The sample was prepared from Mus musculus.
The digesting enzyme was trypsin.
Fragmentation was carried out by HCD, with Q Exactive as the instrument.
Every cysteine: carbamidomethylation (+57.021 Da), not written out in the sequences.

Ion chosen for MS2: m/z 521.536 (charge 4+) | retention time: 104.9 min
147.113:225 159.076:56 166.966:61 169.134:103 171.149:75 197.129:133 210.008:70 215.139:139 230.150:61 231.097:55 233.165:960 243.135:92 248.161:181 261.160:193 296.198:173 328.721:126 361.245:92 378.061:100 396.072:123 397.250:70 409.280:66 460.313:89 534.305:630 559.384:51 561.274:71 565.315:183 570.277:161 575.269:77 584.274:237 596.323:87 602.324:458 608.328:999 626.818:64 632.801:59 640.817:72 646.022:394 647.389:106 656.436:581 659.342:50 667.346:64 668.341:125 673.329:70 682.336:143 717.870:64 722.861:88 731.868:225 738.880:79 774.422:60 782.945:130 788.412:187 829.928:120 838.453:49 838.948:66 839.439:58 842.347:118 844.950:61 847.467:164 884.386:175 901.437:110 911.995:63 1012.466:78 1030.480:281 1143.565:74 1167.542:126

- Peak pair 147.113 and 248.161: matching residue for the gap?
  Observed 101.048, residue mass 101.048, matched to threonine (T).

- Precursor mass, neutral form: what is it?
  2082.115 Da, from (m/z − 1.00728) × 4.

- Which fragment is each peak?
  y1: 147.113
int PV-CO: 169.134
int PV: 197.129
int LT: 215.139
y2-H2O: 230.150
a2: 233.165
int LE: 243.135
y2: 248.161
b2: 261.160
int PVV: 296.198
y6^2+: 328.721
y3: 361.245
y7^2+: 397.250
int PVVL: 409.280
y4: 460.313
y5: 559.384
y15^3+: 565.315
y16^3+: 608.328
y17^3+: 646.022
y6: 656.436
y14^2+: 782.945
y15-NH3^2+: 838.948
y15^2+: 847.467
y16^2+: 911.995

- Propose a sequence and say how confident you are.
  FLEEATRVSQEHPVVLTK (confidence 0.99)

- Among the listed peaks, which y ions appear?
  y1, y2, y3, y4, y5, y6, y7, y14, y15, y16 and y17.

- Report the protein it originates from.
  Carbamoyl-phosphate synthase [ammonia], mitochondrial (Cps1, Q8C196), residues 1151 to 1168.

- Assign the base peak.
  m/z 608.328 is y16^3+: the last 16 residues (EEATRVSQEHPVVLTK), charge 3+.